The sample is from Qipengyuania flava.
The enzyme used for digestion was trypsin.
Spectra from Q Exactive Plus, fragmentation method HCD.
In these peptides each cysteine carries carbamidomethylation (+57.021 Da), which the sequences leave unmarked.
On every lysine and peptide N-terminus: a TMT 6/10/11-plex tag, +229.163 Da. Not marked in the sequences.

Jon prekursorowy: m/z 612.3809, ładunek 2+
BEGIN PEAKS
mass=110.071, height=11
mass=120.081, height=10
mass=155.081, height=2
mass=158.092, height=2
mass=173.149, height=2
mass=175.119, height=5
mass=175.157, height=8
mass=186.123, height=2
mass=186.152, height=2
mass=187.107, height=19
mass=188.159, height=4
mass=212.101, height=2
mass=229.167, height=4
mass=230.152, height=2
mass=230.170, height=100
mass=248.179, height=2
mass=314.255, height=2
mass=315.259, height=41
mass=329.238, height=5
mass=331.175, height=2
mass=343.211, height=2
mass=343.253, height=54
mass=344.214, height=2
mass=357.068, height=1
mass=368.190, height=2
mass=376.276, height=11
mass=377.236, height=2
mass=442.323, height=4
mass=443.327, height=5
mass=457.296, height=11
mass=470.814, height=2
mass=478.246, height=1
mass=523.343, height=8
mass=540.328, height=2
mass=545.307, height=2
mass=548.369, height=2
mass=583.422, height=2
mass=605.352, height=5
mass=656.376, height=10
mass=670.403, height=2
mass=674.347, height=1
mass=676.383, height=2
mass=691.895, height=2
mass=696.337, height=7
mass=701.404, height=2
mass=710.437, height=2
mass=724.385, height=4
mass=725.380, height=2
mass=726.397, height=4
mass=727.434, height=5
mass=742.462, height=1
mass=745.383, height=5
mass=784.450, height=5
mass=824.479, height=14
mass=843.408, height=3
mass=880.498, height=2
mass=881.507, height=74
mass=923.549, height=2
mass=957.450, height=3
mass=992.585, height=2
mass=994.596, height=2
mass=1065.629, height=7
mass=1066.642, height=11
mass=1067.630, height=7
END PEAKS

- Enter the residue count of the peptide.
  Residue count: 7.

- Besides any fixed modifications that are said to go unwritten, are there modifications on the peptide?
  None to report.

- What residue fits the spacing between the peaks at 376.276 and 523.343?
  Gap 147.067: phenylalanine (F), residue mass 147.068.

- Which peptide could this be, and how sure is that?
  IPGGFFK (confidence 99%)

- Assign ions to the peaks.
  120.081	imm F
155.081	int(PG)
212.101	int(PGG)
230.170	tag ion
315.259	a1
343.253	b1
376.276	y1
523.343	y2
670.403	y3
727.434	y4
784.450	y5
881.507	y6

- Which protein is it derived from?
  Polyribonucleotide nucleotidyltransferase (pnp, A0A3T1CKV3), residues 73 to 79.